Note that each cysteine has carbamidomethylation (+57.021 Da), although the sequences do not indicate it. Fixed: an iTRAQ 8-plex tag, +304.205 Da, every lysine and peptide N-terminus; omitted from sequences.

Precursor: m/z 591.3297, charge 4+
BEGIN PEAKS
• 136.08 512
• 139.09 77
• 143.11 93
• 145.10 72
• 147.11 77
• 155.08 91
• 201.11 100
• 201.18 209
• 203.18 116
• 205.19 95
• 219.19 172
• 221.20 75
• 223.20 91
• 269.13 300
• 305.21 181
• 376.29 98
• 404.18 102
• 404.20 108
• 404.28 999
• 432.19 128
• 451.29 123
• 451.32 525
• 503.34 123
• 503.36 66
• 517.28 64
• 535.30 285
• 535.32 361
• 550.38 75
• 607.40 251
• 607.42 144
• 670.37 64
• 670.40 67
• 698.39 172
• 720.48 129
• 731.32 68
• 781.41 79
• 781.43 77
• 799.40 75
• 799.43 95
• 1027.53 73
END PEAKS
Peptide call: VMYTPMAPGNYLIGVK - 99%
Mods: only the fixed ones | Elemental formula: C95[13C]14H176N24[15N]2O27S2 | Mass error: -6.5 ppm | Backbone bonds with an ion: 9 of 15 | Protein: Calponin-homology (CH) domain-containing protein (FLNB, A0ABI7YC43) | Protein positions: 2471-2486 | Species: Felis catus | Observed mass: 2361.290 Da | Stretches of unproven order: P5-M6, A7-L12
Peak annotations: imm. Y at 136.08, internal PG at 155.08, internal PGN at 269.13, a1 at 376.29, b1 at 404.28, y1 at 451.32, b2 at 535.32, y2 at 550.38, y3 at 607.40, a3 at 670.40, b3 at 698.39, y4 at 720.48, b4-H2O at 781.43, b4 at 799.43, b6 at 1027.53

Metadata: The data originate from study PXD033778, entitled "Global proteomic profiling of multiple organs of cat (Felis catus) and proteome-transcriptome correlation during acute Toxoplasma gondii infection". Derived from Felis catus. Sample details: time: 7 days post-infection. The digestion used trypsin. The instrument in this experiment was TripleTOF 5600.